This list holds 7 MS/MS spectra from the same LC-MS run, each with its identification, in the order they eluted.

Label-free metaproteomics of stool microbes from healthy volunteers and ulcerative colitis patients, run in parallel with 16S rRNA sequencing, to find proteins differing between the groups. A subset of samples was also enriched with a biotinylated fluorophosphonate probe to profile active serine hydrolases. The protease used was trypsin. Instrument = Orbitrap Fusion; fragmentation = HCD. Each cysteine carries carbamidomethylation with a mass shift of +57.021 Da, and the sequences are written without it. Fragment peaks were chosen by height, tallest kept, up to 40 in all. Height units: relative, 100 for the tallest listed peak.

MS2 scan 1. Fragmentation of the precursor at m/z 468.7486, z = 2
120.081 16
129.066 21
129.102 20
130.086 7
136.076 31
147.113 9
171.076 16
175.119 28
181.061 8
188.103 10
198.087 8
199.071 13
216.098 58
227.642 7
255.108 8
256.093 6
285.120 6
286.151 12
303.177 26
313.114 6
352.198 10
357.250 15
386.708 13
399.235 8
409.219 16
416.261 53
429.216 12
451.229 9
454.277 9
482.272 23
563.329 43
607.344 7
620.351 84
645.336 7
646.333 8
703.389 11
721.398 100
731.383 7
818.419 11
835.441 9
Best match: TNTGFLQR
Confidence: very high
Marked peaks:
imm(F): 120.08
y1: 175.12
a2: 188.10
b2-H2O: 198.09
b2-NH3: 199.07
b2: 216.10
y2-NH3: 286.15
y2: 303.18
y6-H2O++: 352.20
y3-NH3: 399.24
y7-H2O++: 409.22
y3: 416.26
y4: 563.33
y5: 620.35
y6-H2O: 703.39
y6: 721.40
y7-NH3: 818.42
y7: 835.44

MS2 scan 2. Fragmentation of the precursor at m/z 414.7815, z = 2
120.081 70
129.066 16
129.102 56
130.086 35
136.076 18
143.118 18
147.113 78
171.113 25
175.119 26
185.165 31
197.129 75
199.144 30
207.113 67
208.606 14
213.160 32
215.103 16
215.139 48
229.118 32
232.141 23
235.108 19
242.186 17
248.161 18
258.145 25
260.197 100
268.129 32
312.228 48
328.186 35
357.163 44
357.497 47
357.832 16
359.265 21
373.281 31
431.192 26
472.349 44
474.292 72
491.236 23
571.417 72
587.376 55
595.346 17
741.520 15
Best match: SGIVVILK
Confidence: very high
Marked peaks:
y1-H2O: 129.10
y1-NH3: 130.09
y1: 147.11
y2-H2O: 242.19
b3: 258.15
y2: 260.20
int IVV: 312.23
y3: 373.28
y4: 472.35
y5: 571.42
y7: 741.52

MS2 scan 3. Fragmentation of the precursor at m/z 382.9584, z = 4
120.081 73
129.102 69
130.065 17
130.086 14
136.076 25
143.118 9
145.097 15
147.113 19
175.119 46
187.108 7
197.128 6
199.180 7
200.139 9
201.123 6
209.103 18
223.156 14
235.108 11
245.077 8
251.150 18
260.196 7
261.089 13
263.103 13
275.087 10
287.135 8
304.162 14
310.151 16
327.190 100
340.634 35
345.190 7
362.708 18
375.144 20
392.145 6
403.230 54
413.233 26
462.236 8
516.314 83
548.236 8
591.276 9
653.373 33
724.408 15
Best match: AKFDELTAHLVER
Confidence: very high
Marked peaks:
imm(F): 120.08
y1: 175.12
b2: 200.14
int AH: 209.10
int HL-CO: 223.16
int FD-CO: 235.11
int DE: 245.08
int HL: 251.15
int FD: 263.10
y2-NH3: 287.14
y2: 304.16
int TAH: 310.15
y5++: 327.19
y6++: 362.71
int FDE: 392.15
y3: 403.23
y7++: 413.23
b4: 462.24
y4: 516.31
b5: 591.28
y5: 653.37
y6: 724.41

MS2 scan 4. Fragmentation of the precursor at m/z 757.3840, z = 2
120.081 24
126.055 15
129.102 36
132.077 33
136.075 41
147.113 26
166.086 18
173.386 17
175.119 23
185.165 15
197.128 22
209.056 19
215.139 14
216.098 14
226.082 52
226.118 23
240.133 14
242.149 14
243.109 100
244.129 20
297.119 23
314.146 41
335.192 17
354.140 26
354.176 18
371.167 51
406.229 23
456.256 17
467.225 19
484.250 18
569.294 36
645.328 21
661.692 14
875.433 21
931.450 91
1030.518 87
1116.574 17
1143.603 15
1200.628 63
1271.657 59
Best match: NQAGIVGAAYYASTK
Confidence: very high
Marked peaks:
y1-H2O: 129.10
imm(Y): 136.08
y1: 147.11
b2-NH3: 226.08
int AGI: 242.15
b2: 243.11
b3-NH3: 297.12
b3: 314.15
y3: 335.19
b4-NH3: 354.14
b4: 371.17
y4: 406.23
a5: 456.26
b5-NH3: 467.23
b5: 484.25
y5: 569.29
y9: 931.45
y10: 1030.52
y11: 1143.60
y12: 1200.63
y13: 1271.66

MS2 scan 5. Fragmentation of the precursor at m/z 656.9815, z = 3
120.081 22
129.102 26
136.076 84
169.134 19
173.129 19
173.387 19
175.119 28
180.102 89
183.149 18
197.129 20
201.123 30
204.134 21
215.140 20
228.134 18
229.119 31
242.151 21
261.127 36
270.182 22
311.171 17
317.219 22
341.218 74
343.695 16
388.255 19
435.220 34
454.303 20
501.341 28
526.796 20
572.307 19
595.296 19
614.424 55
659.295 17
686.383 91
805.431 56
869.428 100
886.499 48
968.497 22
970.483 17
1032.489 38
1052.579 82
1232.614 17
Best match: AGLNYAM[Oxidation]SLYPIM[Oxidation]EAHR
Confidence: high
Marked peaks:
imm(Y): 136.08
y1: 175.12
b3: 242.15
y7++: 435.22
y5-CH4SO: 595.30
y5: 659.30
y7-CH4SO: 805.43
y7: 869.43
y8-CH4SO: 968.50
y8: 1032.49
y10: 1232.61

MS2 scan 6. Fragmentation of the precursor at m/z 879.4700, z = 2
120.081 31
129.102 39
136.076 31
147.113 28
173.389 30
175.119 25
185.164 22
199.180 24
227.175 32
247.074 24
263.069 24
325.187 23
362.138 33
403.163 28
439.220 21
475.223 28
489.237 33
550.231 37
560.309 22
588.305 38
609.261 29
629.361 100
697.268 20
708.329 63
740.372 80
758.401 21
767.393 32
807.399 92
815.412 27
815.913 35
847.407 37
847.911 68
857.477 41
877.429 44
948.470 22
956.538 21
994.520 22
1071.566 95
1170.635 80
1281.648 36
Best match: LLM[Oxidation]DVVDVVEPQGSLK
Confidence: very high
Marked peaks:
y1-H2O: 129.10
y1: 147.11
a2: 199.18
b2: 227.18
int M[Oxidation]DV: 362.14
int LM[Oxidation]DV: 475.22
b4: 489.24
a5: 560.31
b5: 588.31
y6: 629.36
y7: 758.40
y8: 857.48
y9: 956.54
y10: 1071.57
y11: 1170.64

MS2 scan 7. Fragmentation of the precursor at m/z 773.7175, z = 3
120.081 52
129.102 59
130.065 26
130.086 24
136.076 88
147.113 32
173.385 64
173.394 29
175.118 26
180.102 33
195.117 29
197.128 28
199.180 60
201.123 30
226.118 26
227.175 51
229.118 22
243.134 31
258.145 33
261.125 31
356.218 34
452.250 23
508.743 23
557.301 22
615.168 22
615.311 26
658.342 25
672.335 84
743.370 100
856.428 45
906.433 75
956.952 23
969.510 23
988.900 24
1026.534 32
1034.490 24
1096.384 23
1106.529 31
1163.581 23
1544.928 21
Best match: LLEIEEELGSTAQYAGYSAFK
Confidence: very high
Marked peaks:
imm(F): 120.08
y1-H2O: 129.10
y1-NH3: 130.09
imm(Y): 136.08
y1: 147.11
a2: 199.18
b2: 227.18
int LE: 243.13
int LGS: 258.15
b3: 356.22
y4: 452.25
y9-H2O++: 508.74
y5: 615.31
y6: 672.34
y7: 743.37
b7: 856.43
y8: 906.43
b8: 969.51
b9: 1026.53
y9: 1034.49